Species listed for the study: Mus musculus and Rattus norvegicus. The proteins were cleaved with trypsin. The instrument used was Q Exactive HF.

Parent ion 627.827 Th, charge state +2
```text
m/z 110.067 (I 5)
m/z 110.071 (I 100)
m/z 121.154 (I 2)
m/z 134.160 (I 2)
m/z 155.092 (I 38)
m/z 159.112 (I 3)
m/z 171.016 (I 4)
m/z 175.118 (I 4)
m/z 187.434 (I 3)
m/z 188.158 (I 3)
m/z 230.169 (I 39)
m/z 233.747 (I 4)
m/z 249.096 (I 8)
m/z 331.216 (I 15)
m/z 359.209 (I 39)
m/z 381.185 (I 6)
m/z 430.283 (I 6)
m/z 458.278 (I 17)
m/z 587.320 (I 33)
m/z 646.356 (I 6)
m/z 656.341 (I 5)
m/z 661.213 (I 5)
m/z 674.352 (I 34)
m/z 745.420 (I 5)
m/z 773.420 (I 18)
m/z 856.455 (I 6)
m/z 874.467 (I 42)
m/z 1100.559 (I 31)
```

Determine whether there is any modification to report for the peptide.
The answer is yes: a TMT 6/10/11-plex tag on the N-terminus.

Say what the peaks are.
* 175.118 = y1
* 359.209 = b1
* 458.278 = b2
* 587.320 = b3
* 674.352 = b4
* 656.341 = b4-18
* 331.216 = a1
* 430.283 = a2
* 646.356 = a4
* 230.169 = cleaved tag

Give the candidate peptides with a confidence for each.
  (+229.16)-EVESTSFAR 0.98

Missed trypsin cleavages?
No missed sites.

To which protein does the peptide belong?
Protein AMBP (Ambp, Q64240, Rattus norvegicus), residues 193 to 201.